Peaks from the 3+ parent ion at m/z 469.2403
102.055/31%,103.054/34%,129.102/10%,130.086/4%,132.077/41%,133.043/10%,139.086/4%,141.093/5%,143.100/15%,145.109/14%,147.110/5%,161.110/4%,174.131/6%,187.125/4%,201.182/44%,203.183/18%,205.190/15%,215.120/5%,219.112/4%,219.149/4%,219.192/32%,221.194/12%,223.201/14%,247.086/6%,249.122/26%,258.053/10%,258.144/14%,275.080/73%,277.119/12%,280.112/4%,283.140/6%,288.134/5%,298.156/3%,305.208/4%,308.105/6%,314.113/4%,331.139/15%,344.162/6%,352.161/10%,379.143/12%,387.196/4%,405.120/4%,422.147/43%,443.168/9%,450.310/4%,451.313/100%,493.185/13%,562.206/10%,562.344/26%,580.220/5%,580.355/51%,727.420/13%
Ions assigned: 102.055 [E immonium]; 133.043 [C(cam) immonium]; 219.112 [int. FA]; 247.086 [a2]; 249.122 [int. FE-CO]; 258.053 [b2-NH3]; 258.144 [int. ASV]; 275.080 [b2]; 277.119 [int. FE]; 280.112 [int. C[Carbamidomethyl]F-CO]; 308.105 [int. C[Carbamidomethyl]F]; 379.143 [int. C[Carbamidomethyl]FA]; 405.120 [b3-NH3]; 422.147 [b3]; 451.313 [y1]; 493.185 [b4]; 562.206 [b5-H2O]; 562.344 [y2-H2O]; 580.220 [b5]; 580.355 [y2]; 727.420 [y3]
Interpretation: NC[Carbamidomethyl]FASVFEK[iTRAQ8plex]
Confidence: 99%
Error: -1.7 ppm; Bond coverage: 7 of 8; Order taken from the database: N1-C2

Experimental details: The protease used was trypsin. Spectra from Q Exactive.